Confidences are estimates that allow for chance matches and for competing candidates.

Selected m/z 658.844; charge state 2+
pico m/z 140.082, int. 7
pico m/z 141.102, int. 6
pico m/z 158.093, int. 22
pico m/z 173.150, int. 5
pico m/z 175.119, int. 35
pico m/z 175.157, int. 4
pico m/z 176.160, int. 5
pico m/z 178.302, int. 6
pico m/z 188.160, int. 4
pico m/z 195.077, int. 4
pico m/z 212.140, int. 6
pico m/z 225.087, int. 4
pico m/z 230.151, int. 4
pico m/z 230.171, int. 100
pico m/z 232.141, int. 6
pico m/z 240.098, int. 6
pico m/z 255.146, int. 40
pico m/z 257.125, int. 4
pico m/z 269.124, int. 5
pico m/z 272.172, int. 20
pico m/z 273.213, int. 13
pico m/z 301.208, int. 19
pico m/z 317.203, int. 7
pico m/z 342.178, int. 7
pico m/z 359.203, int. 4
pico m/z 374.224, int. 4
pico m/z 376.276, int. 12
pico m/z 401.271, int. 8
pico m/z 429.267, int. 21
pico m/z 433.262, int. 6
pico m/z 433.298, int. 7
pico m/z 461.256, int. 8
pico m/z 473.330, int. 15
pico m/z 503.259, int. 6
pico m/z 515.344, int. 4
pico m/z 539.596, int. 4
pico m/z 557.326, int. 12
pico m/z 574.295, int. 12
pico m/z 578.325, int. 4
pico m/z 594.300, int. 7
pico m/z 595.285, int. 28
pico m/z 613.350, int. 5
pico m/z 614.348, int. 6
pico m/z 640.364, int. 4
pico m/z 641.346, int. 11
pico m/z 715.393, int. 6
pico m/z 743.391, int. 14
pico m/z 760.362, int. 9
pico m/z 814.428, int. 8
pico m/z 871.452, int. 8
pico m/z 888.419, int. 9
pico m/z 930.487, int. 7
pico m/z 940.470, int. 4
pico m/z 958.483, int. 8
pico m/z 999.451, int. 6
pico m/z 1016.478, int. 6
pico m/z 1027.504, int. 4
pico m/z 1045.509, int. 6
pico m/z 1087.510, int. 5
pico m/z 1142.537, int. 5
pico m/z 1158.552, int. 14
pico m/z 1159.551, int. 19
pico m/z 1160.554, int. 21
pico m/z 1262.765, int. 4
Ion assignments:
  175.119 y_1
  272.172 y_2
  359.203 y_3
  503.259 y_5
  574.295 y_6
  760.362 y_8
  888.419 y_9
  1016.478 y_10
  301.208 b_1
  429.267 b_2
  557.326 b_3
  614.348 b_4
  743.391 b_5
  814.428 b_6
  871.452 b_7
  958.483 b_8
  1045.509 b_9
  158.093 y_1-NH3
  255.146 y_2-NH3
  342.178 y_3-NH3
  999.451 y_10-NH3
  940.470 b_8-H2O
  1027.504 b_9-H2O
  273.213 a_1
  401.271 a_2
  715.393 a_5
  930.487 a_8
  257.125 int QQ
  230.171 whole tag
Best match: (tmt)-AQQGEAGSSPR
P(correct): 99%
Modifications: a TMT 6/10/11-plex tag on the N-terminus; Matched intensity: 61%; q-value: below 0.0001; Species: Mus musculus; Stretches of unproven order: none

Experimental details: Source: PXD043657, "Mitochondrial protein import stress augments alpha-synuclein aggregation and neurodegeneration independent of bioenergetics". In terms of species, the sample is from Mus musculus. Conditions of this sample: material: spinal cord, Triton X-100 insoluble fraction; extract: 0.5% Triton X-100 insoluble fraction. For digestion, trypsin was used. These spectra were measured on Orbitrap Fusion Lumos.